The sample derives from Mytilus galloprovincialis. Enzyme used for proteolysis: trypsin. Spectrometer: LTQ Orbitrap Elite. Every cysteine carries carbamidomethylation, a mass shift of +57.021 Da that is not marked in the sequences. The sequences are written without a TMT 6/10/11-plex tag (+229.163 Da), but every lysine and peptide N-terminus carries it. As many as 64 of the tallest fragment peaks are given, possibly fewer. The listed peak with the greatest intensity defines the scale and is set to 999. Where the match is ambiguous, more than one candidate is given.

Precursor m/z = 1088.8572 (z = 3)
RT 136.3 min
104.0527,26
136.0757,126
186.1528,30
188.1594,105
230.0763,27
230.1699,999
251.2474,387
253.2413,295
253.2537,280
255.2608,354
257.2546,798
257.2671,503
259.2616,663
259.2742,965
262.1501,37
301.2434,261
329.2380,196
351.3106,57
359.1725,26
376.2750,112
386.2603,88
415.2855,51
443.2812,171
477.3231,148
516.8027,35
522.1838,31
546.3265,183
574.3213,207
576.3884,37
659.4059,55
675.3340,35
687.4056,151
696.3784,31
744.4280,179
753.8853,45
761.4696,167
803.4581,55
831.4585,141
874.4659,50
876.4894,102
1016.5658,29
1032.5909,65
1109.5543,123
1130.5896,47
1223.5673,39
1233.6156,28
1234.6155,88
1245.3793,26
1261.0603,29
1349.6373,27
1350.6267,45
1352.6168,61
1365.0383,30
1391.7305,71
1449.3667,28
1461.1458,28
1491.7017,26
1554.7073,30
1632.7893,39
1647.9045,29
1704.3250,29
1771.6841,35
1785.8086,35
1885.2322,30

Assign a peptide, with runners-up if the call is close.
VGGMLGSYDNEQYDDMIDRDGQVTK 99%

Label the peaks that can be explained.
230.1699 tag ion, 301.2434 a1, 574.3213 b4, 329.2380 b1, 546.3265 a4, 744.4280 b6, 443.2812 b3, 761.4696 y5, 687.4056 b5, 477.3231 y2, 831.4585 b7, 136.0757 imm(Y), 1109.5543 b9, 376.2750 y1, 876.4894 y6, 386.2603 b2, 1032.5909 y7, 659.4059 a5, 803.4581 a7, 415.2855 a3, 1130.5896 y8-NH3, 753.8853 y11++, 576.3884 y3, 516.8027 y7++, 522.1838 internal-YDNE, 696.3784 y10++, 1261.0603 y19++, 359.1725 internal-GGML, 104.0527 imm(M)

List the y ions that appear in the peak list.
y1, y2, y3, y5, y6, y7, y10, y11 and y19.

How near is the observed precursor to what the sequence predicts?
Theory gives m/z 1088.8566; the error is then +0.5 ppm.